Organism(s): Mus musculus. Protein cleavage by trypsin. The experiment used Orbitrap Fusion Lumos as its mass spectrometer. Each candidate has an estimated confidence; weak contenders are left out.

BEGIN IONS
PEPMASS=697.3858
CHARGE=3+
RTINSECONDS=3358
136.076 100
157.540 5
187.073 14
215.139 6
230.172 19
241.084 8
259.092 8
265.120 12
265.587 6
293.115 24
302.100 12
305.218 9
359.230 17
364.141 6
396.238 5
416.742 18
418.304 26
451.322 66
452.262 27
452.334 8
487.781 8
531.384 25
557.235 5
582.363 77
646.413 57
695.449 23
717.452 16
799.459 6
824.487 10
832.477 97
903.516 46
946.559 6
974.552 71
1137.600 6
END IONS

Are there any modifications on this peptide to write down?
Modified: yes (a TMTpro tag on the N-terminus and a TMTpro tag on K13).

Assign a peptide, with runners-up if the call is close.
[TMTpro]-LLDADAAYEELMK[TMTpro], 99%

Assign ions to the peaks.
451.32 is y1; 582.36 is y2; 695.45 is y3; 824.49 is y4; 418.30 is b1; 531.38 is b2; 646.41 is b3; 717.45 is b4; 832.48 is b5; 903.52 is b6; 974.55 is b7; 946.56 is a7; 187.07 is int DA; 241.08 is int EE-H2O; 259.09 is int EE; 265.12 is int YE-CO; 293.12 is int YE; 302.10 is int DAD; 136.08 is imm. Y; 305.22 is cleaved tag

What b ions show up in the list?
b1, b2, b3, b4, b5, b6 and b7.

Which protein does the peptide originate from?
Protein piccolo (Pclo, Q9QYX7), residues 1993 to 2005.

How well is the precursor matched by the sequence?
Since the calculated m/z is 697.3827, the error works out to +4.5 ppm.